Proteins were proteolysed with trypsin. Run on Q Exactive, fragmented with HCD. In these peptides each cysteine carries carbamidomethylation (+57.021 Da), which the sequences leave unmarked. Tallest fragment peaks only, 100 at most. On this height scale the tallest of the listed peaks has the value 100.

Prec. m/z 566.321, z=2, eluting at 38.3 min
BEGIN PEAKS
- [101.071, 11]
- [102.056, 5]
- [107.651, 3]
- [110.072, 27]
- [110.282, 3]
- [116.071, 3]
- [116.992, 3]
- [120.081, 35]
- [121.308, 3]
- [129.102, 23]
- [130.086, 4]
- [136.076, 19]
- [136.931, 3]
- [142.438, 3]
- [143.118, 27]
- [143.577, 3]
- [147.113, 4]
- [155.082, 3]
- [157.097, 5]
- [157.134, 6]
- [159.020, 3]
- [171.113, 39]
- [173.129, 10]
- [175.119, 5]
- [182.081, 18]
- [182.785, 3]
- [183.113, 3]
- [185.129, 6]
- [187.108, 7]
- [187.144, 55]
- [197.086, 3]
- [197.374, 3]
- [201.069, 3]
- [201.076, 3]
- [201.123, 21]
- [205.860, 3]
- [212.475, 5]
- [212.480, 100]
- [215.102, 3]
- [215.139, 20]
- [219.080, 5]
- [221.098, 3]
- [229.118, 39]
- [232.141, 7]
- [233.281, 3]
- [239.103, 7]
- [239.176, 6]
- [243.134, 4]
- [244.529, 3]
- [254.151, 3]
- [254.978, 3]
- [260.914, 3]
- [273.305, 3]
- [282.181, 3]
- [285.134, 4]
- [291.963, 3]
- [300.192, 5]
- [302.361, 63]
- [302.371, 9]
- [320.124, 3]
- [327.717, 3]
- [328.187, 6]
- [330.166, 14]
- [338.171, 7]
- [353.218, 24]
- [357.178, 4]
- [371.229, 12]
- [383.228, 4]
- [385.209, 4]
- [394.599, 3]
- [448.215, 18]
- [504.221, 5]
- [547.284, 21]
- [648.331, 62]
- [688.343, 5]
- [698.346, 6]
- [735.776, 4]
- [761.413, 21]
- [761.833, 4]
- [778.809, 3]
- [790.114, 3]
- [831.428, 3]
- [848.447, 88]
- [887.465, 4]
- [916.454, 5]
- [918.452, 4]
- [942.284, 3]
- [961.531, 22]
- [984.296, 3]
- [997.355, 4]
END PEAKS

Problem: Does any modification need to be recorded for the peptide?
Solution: No, none.

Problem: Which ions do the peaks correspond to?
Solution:
m/z 175.119: y1
m/z 232.141: y2
m/z 448.215: y4
m/z 547.284: y5
m/z 648.331: y6
m/z 761.413: y7
m/z 848.447: y8
m/z 961.531: y9
m/z 171.113: b2
m/z 371.229: b4
m/z 831.428: y8-17
m/z 353.218: b4-18
m/z 143.118: a2
m/z 102.056: imm E

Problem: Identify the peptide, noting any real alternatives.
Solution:
  VAISITVSEGR (0.99)

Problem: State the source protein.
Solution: Outer membrane protein assembly factor BamA (yaeT, A0A378K4Y5), residues 185 to 195 (shared; other genes: 2).